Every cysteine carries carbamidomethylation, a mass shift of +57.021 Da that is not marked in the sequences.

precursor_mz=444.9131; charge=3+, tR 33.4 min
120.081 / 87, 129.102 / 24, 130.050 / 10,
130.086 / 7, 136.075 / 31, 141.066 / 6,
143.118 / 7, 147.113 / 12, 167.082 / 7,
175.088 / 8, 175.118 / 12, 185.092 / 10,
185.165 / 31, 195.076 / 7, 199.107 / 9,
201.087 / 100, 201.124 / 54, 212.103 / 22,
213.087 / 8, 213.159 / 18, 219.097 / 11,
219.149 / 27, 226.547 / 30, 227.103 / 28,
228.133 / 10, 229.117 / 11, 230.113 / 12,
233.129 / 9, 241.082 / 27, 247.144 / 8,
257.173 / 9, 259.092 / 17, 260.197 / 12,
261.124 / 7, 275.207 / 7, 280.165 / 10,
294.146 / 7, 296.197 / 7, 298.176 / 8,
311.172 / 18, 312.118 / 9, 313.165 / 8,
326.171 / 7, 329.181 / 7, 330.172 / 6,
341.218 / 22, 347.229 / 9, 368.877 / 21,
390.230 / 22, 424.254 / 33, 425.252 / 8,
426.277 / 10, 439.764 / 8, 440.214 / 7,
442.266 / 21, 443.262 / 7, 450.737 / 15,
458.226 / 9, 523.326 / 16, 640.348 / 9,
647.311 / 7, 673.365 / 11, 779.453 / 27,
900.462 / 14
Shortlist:
1. DLPEVPEHIKR [45%]
2. DIPEVPEHIKR [45%]
The sequence fits with Ile and with Leu.
Precursor neutral mass: 1331.717 Da
Labelled peaks (best match):
120.081 / 87 "unknown", 129.102 / 24 "unknown", 130.050 / 10 "unknown",
130.086 / 7 "unknown", 136.075 / 31 "unknown", 141.066 / 6 "unknown",
143.118 / 7 "unknown", 147.113 / 12 "unknown", 167.082 / 7 "unknown",
175.088 / 8 "unknown", 175.118 / 12 "y(1)", 185.092 / 10 "unknown",
185.165 / 31 "unknown", 195.076 / 7 "unknown", 199.107 / 9 "unknown",
201.087 / 100 "unknown", 201.124 / 54 "a(2)", 212.103 / 22 "unknown",
213.087 / 8 "unknown", 213.159 / 18 "unknown", 219.097 / 11 "unknown",
219.149 / 27 "unknown", 226.547 / 30 "unknown", 227.103 / 28 "unknown",
228.133 / 10 "unknown", 229.117 / 11 "b(2)", 230.113 / 12 "unknown",
233.129 / 9 "unknown", 241.082 / 27 "unknown", 247.144 / 8 "unknown",
257.173 / 9 "unknown", 259.092 / 17 "unknown", 260.197 / 12 "unknown",
261.124 / 7 "unknown", 275.207 / 7 "unknown", 280.165 / 10 "unknown",
294.146 / 7 "unknown", 296.197 / 7 "unknown", 298.176 / 8 "a(3)",
311.172 / 18 "unknown", 312.118 / 9 "unknown", 313.165 / 8 "unknown",
326.171 / 7 "b(3)", 329.181 / 7 "unknown", 330.172 / 6 "unknown",
341.218 / 22 "unknown", 347.229 / 9 "unknown", 368.877 / 21 "y(9)+++",
390.230 / 22 "y(6)++", 424.254 / 33 "unknown", 425.252 / 8 "unknown",
426.277 / 10 "unknown", 439.764 / 8 "y(7)++", 440.214 / 7 "unknown",
442.266 / 21 "unknown", 443.262 / 7 "unknown", 450.737 / 15 "unknown",
458.226 / 9 "unknown", 523.326 / 16 "unknown", 640.348 / 9 "unknown",
647.311 / 7 "unknown", 673.365 / 11 "unknown", 779.453 / 27 "y(6)",
900.462 / 14 "unknown"

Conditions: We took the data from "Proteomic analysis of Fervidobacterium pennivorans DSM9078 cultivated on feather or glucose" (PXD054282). Derived from Fervidobacterium pennivorans DSM 9078. Recorded for this sample: strain: DSM 9078; genome: CP003260. Enzyme used for proteolysis: trypsin. Instrument used: Orbitrap Exploris 480.